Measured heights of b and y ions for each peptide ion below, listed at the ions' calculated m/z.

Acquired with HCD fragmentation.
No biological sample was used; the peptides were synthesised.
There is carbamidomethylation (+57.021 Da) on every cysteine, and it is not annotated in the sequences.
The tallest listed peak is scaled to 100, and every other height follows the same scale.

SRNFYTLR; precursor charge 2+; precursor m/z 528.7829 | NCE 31
175.119 = 100 y_1+
244.140 = 18 b_2+
288.203 = 10 y_2+
358.183 = 11 b_3+
389.251 = 22 y_3+
485.267 = 10 y_7++
505.252 = 16 b_4+
552.314 = 41 y_4+
668.315 = 25 b_5+
699.382 = 32 y_5+
769.363 = 51 b_6+
813.425 = 89 y_6+
882.447 = 38 b_7+

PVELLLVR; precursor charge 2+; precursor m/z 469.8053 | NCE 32
175.119 = 11 y_1+
197.128 = 25 b_2+
274.187 = 4 y_2+
326.171 = 13 b_3+
387.271 = 9 y_3+
439.255 = 5 b_4+
500.355 = 18 y_4+
613.440 = 25 y_5+
742.482 = 100 y_6+
841.551 = 45 y_7+

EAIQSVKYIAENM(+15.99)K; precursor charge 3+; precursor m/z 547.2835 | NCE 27
147.113 = 3 y_1+
201.087 = 14 b_2+
294.148 = 3 y_2+
304.639 = 9 y_5++
314.171 = 2 b_3+
361.181 = 5 y_6++
408.191 = 12 y_3+
442.713 = 2 y_7++
460.248 = 1 b_8++
506.760 = 18 y_8++
529.262 = 2 b_5+
537.234 = 23 y_4+
556.294 = 9 y_9++
599.810 = 69 y_10++
608.271 = 100 y_5+
628.330 = 1 b_6+
663.840 = 58 y_11++
720.382 = 30 y_12++
721.355 = 20 y_6+
755.900 = 7 y_13++
884.418 = 16 y_7+
919.488 = 8 b_8+
1012.513 = 3 y_8+

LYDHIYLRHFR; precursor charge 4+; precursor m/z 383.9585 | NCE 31
175.119 = 44 y_1+
230.127 = 2 y_3++
277.155 = 2 b_2+
308.177 = 2 y_4++
322.187 = 8 y_2+
364.719 = 7 y_5++
381.217 = 94 y_8+++
419.560 = 34 y_9+++
446.251 = 71 y_6++
459.246 = 13 y_3+
473.914 = 31 y_10+++
502.793 = 100 y_7++
529.241 = 5 b_4+
571.323 = 76 y_8++
628.836 = 50 y_9++
891.495 = 2 y_6+

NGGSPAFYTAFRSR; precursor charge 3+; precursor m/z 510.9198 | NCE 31
172.072 = 10 b_2+
175.119 = 4 y_1+
229.093 = 6 b_3+
316.125 = 3 b_4+
369.206 = 1 y_6++
450.738 = 8 y_7++
524.272 = 19 y_8++
559.791 = 24 y_9++
608.317 = 100 y_10++
651.833 = 19 y_11++
680.344 = 27 y_12++
708.855 = 32 y_13++
900.469 = 2 y_7+

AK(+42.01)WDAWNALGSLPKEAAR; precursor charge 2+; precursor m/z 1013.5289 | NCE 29
175.119 = 9 y_1+
242.150 = 73 b_2+
317.193 = 14 y_3+
428.229 = 19 b_3+
543.256 = 22 b_4+
614.293 = 27 b_5+
671.383 = 77 y_6+
742.404 = 7 y_14++
784.468 = 16 y_7+
800.373 = 8 b_6+
871.500 = 18 y_8+
892.958 = 38 y_16++
914.416 = 6 b_7+
928.521 = 100 y_9+
985.453 = 19 b_8+
1041.605 = 66 y_10+
1112.642 = 44 y_11+
1226.685 = 75 y_12+
1412.765 = 43 y_13+
1483.802 = 21 y_14+
1598.828 = 15 y_15+
1784.908 = 16 y_16+

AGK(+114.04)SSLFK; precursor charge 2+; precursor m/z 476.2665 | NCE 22
129.066 = 8 b_2+
147.113 = 36 y_1+
294.181 = 37 y_2+
371.204 = 61 b_3+
407.265 = 6 y_3+
412.237 = 100 y_6++
440.748 = 84 y_7++
458.236 = 13 b_4+
494.297 = 21 y_4+
545.268 = 3 b_5+
581.329 = 99 y_5+
658.352 = 29 b_6+
805.420 = 49 b_7+
823.467 = 20 y_6+
880.489 = 13 y_7+

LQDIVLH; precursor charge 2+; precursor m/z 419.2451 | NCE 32
156.077 = 100 y_1+
241.160 = 2 y_4++
242.150 = 12 b_2+
269.161 = 58 y_2+
357.177 = 19 b_3+
368.229 = 20 y_3+
470.261 = 2 b_4+
481.313 = 8 y_4+
569.329 = 3 b_5+
596.340 = 22 y_5+
724.399 = 7 y_6+

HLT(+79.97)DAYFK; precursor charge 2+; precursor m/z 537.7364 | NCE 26
147.113 = 71 y_1+
251.150 = 100 b_2+
294.181 = 67 y_2+
528.282 = 50 y_4+
547.191 = 25 b_4+
618.228 = 41 b_5+
643.309 = 34 y_5+
781.292 = 55 b_6+
824.323 = 16 y_6+
928.360 = 18 b_7+
937.407 = 25 y_7+

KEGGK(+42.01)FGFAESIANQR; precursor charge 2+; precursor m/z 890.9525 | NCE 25
175.119 = 16 y_1+
258.145 = 11 b_2+
417.220 = 22 y_3+
488.258 = 38 y_4+
542.293 = 43 b_5+
601.342 = 10 y_5+
688.374 = 43 y_6+
689.362 = 37 b_6+
746.383 = 16 b_7+
817.416 = 30 y_7+
826.905 = 35 y_15++
888.453 = 73 y_8+
893.452 = 30 b_8+
1035.522 = 26 y_9+
1092.543 = 100 y_10+
1093.531 = 53 b_10+
1239.612 = 85 y_11+
1293.647 = 11 b_12+
1523.760 = 54 y_14+
1652.803 = 14 y_15+

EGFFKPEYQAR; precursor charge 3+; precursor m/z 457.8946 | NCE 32
175.119 = 9 y_1+
187.071 = 2 b_2+
246.156 = 15 y_2+
374.215 = 26 y_3+
382.190 = 26 y_6++
446.238 = 32 y_7++
519.772 = 7 y_8++
537.278 = 27 y_4+
593.306 = 2 y_9++
621.817 = 3 y_10++
666.321 = 14 y_5+
763.373 = 100 y_6+
891.468 = 3 y_7+

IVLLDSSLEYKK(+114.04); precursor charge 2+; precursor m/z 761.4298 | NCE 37
213.160 = 100 b_2+
261.156 = 27 y_1+
326.244 = 23 b_3+
389.251 = 53 y_2+
439.328 = 1 b_4+
552.314 = 41 y_3+
681.357 = 15 y_4+
794.441 = 8 y_5+
881.473 = 9 y_6+
968.505 = 15 y_7+
1083.532 = 23 y_8+
1196.616 = 11 y_9+
1309.700 = 7 y_10+

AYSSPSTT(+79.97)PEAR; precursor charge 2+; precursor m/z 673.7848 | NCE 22
175.119 = 2 y_1+
235.108 = 32 b_2+
246.156 = 4 y_2+
322.140 = 14 b_3+
409.172 = 13 b_4+
469.703 = 56 y_8++
472.251 = 18 y_4+
513.219 = 28 y_9++
556.735 = 26 y_10++
593.257 = 2 b_6+
638.266 = 7 y_11++
653.265 = 5 y_5+
694.304 = 3 b_7+
754.313 = 5 y_6+
841.345 = 7 y_7+
938.398 = 100 y_8+
1025.430 = 16 y_9+
1101.414 = 2 b_10+
1112.462 = 45 y_10+

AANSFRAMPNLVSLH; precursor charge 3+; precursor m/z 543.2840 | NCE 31
143.081 = 28 b_2+
156.077 = 100 y_1+
228.134 = 3 y_4++
257.124 = 5 b_3+
269.161 = 16 y_2+
284.676 = 1 y_5++
324.167 = 3 b_6++
344.156 = 2 b_4+
356.193 = 36 y_3+
359.685 = 4 b_7++
390.224 = 26 y_7++
425.205 = 2 b_8++
455.261 = 25 y_4+
530.753 = 2 b_10++
568.345 = 12 y_5+
587.295 = 1 b_11++
642.848 = 8 y_11++
647.326 = 4 b_6+
680.346 = 2 b_13++
682.388 = 10 y_6+
686.364 = 17 y_12++
718.363 = 18 b_7+
743.385 = 38 y_13++
778.904 = 9 y_14++
779.441 = 24 y_7+
849.404 = 23 b_8+
1060.499 = 6 b_10+